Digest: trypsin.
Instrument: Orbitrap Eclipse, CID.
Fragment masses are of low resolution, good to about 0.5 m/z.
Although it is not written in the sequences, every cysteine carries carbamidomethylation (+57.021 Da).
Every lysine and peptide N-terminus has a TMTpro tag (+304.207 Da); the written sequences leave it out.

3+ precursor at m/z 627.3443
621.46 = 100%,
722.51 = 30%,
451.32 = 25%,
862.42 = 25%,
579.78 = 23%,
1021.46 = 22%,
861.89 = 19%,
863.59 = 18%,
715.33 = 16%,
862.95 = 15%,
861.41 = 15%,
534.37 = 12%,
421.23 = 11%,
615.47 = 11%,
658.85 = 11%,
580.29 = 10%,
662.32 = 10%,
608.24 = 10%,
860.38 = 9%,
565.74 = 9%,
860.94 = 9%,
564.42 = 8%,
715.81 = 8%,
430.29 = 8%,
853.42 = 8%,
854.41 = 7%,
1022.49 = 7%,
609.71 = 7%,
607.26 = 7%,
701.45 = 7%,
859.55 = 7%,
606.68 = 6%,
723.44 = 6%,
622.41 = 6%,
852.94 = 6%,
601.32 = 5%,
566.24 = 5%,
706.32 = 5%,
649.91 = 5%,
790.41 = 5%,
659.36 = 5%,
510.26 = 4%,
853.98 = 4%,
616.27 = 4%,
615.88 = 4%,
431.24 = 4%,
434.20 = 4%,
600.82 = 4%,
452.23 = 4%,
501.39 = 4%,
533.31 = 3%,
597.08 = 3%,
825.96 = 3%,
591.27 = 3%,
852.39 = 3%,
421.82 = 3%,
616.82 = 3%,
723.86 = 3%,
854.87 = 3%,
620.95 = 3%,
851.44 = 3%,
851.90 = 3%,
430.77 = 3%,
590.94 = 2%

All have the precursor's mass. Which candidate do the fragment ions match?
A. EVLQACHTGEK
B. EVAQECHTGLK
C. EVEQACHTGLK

C, EVEQACHTGLK. b and y ions matched in the spectrum: 7 for A, 15 for B and 17 for C.

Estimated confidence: very high
Peak identities: 621.46 -> y3, 722.51 -> y4, 451.32 -> y1, 579.78 -> b7^2, 1021.46 -> b6, 715.33 -> b10^2, 861.41 -> b5, 421.23 -> y5-H2O^2, 658.85 -> b9^2, 662.32 -> b3, 564.42 -> y2, 430.29 -> y5^2, 1022.49 -> b6+i, 859.55 -> y5, 723.44 -> y4+i, 622.41 -> y3+i, 790.41 -> b4, 510.26 -> y6^2, 434.20 -> b1, 452.23 -> y1+i, 533.31 -> b2, 723.86 -> y10^2